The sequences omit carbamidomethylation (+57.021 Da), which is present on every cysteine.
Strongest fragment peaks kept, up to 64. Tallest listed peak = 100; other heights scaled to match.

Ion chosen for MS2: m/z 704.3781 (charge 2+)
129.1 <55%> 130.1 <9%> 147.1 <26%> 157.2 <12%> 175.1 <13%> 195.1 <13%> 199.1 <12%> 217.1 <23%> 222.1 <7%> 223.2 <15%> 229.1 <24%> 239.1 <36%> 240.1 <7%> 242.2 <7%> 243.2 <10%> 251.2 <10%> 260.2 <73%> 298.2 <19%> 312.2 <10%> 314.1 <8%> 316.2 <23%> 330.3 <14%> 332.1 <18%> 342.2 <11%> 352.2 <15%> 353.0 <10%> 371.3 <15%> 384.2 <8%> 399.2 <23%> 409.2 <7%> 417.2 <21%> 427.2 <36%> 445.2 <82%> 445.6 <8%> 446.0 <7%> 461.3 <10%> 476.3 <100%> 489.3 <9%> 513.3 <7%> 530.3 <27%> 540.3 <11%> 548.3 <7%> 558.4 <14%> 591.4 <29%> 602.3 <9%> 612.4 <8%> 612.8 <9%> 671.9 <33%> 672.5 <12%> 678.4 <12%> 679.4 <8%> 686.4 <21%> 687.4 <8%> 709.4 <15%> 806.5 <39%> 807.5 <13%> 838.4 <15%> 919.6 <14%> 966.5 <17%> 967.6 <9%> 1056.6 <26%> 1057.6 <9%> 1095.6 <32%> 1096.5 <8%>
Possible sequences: {"THIHIPYRENK": "fairly high"}
PTMs: none
Molecular formula: C63H98N20O17
Calculated monoisotopic mass: 1406.7419 Da
Precursor mass error: -0.2 ppm
Explained intensity: 24%
Cleavages seen: 6 of 10
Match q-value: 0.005
Precursor neutral mass: 1406.742 Da
Identified fragments:
mz,ion
147.1,y1 +K
709.4,y5
806.5,y6 +P
919.6,y7 +I
1056.6,y8 +H
239.1,b2 +TH
352.2,b3 +I
489.3,b4 +H
602.3,b5 +I
129.1,y1-18
243.2,y2-18
222.1,b2-17
461.3,a4
807.5,y6 13C
1057.6,y8 13C

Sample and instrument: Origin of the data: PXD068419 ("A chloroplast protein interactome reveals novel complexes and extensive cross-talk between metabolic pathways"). The material is from Chlamydomonas reinhardtii. The peptides result from digestion with trypsin. Measured on Orbitrap Fusion Lumos. Expect fragment mass errors of up to 0.5 m/z.